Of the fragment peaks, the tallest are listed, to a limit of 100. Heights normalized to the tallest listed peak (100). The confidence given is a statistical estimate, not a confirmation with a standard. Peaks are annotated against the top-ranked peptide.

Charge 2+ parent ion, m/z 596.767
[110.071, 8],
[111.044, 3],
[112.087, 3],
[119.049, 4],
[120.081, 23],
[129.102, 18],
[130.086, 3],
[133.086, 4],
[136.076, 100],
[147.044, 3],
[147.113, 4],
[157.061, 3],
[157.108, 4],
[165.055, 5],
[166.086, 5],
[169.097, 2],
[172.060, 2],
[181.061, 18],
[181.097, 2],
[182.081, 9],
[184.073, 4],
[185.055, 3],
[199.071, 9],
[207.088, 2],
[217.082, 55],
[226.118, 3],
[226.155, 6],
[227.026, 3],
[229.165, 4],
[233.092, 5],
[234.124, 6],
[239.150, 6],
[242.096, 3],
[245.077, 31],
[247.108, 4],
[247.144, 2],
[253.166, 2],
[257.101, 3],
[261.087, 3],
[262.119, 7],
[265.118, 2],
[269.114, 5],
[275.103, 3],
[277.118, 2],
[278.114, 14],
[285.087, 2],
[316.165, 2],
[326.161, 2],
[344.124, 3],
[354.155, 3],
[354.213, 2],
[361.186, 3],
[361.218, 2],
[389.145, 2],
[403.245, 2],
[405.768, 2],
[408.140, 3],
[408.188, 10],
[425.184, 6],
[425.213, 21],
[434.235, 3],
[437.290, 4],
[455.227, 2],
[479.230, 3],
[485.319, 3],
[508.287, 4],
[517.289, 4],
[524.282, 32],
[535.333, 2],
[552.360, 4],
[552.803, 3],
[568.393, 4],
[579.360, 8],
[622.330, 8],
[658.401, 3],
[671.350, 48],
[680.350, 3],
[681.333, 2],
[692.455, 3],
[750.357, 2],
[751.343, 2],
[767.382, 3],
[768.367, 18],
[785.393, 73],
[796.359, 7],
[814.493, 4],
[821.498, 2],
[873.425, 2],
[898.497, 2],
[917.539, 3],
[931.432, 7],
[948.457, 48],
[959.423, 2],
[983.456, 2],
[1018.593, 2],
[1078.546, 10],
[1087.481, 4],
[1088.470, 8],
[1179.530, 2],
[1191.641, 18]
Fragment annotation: immonium R-NH3 = 112.087 | immonium F = 120.081 | immonium Y = 136.076 | y1 = 182.081 | a2 = 217.082 | internal NF-CO = 234.124 | b2 = 245.077 | internal FV = 247.144 | internal NF = 262.119 | y2 = 269.114 | internal YN = 278.114 | internal NFV = 361.186 | internal FVR = 403.245 | b3 = 408.140 | y3-NH3 = 408.188 | internal YNF = 425.184 | y3 = 425.213 | internal NFVR = 517.289 | y4 = 524.282 | y5 = 671.350 | y6-H2O = 767.382 | y6-NH3 = 768.367 | y6 = 785.393 | y7-NH3 = 931.432 | y7 = 948.457
Leading candidate: DEYNFVRSY
Certainty: 0.99
PTMs: none
Formula: C54H73N13O18
Monoisotopic mass: 1191.5197 Da
Share of listed intensity explained: 63%
Measured neutral mass: 1191.519 Da
Stretches of unproven order: D1-E2

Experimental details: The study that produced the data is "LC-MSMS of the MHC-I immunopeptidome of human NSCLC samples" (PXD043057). Sample organism: Homo sapiens. The sample: material: lung tumor tissue; clinical group: non-small cell lung carcinoma; extract: MHC class I immunoprecipitation (W6/32), eluted peptides. Note that the peptides were measured with no protease digestion. Instrument | orbitrap.